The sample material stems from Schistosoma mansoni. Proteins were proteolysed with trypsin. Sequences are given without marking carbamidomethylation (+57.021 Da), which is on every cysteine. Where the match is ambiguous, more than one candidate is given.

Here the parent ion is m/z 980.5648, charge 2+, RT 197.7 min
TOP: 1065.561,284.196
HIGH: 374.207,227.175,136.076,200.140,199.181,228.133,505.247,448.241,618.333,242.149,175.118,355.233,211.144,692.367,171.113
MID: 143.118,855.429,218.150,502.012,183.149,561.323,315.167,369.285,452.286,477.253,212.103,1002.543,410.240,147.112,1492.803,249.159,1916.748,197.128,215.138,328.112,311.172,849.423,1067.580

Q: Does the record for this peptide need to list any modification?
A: No modifications to list.

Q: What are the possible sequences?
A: LLGIASVQIPLYMITEAK, probability 0.98

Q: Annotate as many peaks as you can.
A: {"136.076": "immonium Y", "143.118": "int LG-CO", "147.112": "y1", "171.113": "int LG", "183.149": "int IP-CO", "197.128": "int IT-H2O", "199.181": "a2", "200.140": "y2-H2O", "211.144": "int IP", "215.138": "int IT", "218.150": "y2", "227.175": "b2", "228.133": "int VQ", "242.149": "int QI", "284.196": "b3", "315.167": "int SVQ", "355.233": "int LGIA", "374.207": "int PLY", "448.241": "y4", "452.286": "int QIPL", "505.247": "int PLYM", "561.323": "y5", "618.333": "int PLYMI", "692.367": "y6", "855.429": "y7", "1065.561": "y9", "1492.803": "y13"}